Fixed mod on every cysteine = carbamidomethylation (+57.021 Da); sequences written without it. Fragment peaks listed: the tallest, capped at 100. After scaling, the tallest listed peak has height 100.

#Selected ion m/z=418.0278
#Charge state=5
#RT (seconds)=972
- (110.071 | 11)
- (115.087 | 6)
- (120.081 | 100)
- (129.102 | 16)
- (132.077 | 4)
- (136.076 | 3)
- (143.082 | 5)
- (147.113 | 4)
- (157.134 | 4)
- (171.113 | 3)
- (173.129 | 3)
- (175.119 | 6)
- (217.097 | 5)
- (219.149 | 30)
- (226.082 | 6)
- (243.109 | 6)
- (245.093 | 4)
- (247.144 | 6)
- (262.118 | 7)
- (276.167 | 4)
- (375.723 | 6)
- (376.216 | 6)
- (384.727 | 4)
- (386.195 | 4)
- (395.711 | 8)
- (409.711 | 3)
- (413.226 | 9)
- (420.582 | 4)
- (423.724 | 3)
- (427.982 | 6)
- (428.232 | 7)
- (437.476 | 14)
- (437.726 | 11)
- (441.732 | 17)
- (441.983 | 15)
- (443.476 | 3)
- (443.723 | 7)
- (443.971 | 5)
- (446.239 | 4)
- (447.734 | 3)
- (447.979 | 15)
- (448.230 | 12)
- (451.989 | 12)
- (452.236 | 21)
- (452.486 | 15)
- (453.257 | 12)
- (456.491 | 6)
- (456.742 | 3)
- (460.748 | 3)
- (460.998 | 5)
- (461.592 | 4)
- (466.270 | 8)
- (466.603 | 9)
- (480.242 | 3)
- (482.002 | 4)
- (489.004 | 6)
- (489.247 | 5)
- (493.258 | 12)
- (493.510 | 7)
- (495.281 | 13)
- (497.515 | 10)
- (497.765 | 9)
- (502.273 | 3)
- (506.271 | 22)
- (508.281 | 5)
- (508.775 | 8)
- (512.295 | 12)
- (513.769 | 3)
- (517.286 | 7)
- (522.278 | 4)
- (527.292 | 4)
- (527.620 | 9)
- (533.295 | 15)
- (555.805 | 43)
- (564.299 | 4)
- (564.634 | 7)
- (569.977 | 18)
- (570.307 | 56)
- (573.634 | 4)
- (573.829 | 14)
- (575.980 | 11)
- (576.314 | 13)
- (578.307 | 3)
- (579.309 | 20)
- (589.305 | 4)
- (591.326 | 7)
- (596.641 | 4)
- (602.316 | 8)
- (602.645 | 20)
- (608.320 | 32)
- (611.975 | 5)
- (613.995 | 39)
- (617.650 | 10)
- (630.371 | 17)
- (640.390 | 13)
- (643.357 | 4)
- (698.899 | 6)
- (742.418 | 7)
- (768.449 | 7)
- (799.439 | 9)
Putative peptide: VFNQNSHLIQHQKVHTR 99%
Modified residues: none; Chemical formula: C91H144N32O25; Monoisotopic mass: 2085.0980 Da; Matched intensity: 40%; Neutral mass: 2085.103 Da; Order taken from the database: V1-F2
Labelled peaks: 110.071 = immonium H | 120.081 = immonium F | 175.119 = y1 | 219.149 = a2 | 247.144 = b2 | 276.167 = y2 | 375.723 = y6-H2O++ | 376.216 = y6-NH3++ | 384.727 = y6++ | 413.226 = y3 | 420.582 = y10+++ | 453.257 = y7++ | 466.270 = y11+++ | 466.603 = y11+++ M+1 | 489.247 = b4 | 495.281 = y12+++ | 508.281 = y8-H2O++ | 508.775 = y8-NH3++ | 512.295 = y4 | 517.286 = y8++ | 522.278 = internal QHQK | 533.295 = y13+++ | 573.829 = y9++ | 575.980 = y14+++ | 576.314 = y14+++ M+1 | 613.995 = y15+++ | 630.371 = y10++ | 640.390 = y5 | 698.899 = y11++ | 742.418 = y12++ | 768.449 = y6 | 799.439 = y13++

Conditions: Conditions of this sample: run type: standard. For these spectra the fragmentation method was HCD. The sample consists of synthetic peptides.